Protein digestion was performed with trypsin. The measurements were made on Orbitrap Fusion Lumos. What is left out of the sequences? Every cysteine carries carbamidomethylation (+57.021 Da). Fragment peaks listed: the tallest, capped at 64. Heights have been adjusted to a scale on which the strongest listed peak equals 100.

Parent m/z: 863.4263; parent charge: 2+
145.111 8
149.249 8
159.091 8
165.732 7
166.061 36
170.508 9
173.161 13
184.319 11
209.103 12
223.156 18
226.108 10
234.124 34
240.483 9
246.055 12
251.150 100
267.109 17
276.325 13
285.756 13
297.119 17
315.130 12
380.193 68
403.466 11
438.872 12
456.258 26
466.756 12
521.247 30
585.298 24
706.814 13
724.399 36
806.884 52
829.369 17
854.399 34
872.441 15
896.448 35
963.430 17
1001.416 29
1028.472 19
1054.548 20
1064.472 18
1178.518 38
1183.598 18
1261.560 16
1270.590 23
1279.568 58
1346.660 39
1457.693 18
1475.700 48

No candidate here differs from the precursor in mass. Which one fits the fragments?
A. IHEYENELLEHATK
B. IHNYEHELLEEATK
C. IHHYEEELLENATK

Option: A; peptide: IHEYENELLEHATK. b and y ions that find a matching peak: 11 for A, 4 for B and 3 for C.

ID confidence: secure, 99%
Fragment matches:
251.15: b2
380.19: b3
806.88: y13++
1475.70: y12
1346.66: y11
456.26: y4
585.30: y5
1270.59: b10
1054.55: y9
1028.47: b8
223.16: a2
1457.69: y12-H2O
1183.60: y10
267.11: int(HE)
209.10: int(HA)